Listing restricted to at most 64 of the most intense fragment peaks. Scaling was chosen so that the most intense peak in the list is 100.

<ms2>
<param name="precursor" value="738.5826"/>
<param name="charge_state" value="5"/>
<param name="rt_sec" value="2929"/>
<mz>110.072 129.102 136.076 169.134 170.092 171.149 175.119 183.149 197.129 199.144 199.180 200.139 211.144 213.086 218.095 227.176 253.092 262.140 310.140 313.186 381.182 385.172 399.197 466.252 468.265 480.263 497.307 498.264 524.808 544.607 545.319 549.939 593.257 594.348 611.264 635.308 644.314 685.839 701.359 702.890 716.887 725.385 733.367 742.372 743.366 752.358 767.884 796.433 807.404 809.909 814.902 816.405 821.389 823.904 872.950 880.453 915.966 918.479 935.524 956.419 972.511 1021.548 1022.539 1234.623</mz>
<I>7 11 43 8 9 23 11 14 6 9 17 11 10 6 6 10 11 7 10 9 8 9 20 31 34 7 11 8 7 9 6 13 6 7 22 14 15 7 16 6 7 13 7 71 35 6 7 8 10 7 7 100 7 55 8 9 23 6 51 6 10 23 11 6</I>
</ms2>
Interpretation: DSIRTVEEGAETPVYLALLPPDATEPQGQLVHDK
Conf.: weak, 60%
Runners-up: something unlisted (weak, 40%)
Observed mass: 3687.877 Da
Fragment annotation: y2 (262.140); y3 (399.197); y4 (498.264); y7 (796.433); y9 (1021.548); y14^2 (767.884); y15^2 (816.405); y15^3 (544.607); y16^2 (872.950); y1-H2O (129.102); y3-H2O (381.182); y4-H2O (480.263); y11-NH3 (1234.623); y15-H2O^2 (807.404); internal PPD (310.140); internal PDAT (385.172); internal PPDATE (611.264); H immonium (110.072); Y immonium (136.076)

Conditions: The biological material was derived from Homo sapiens. Digest: trypsin. Acquired with HCD fragmentation.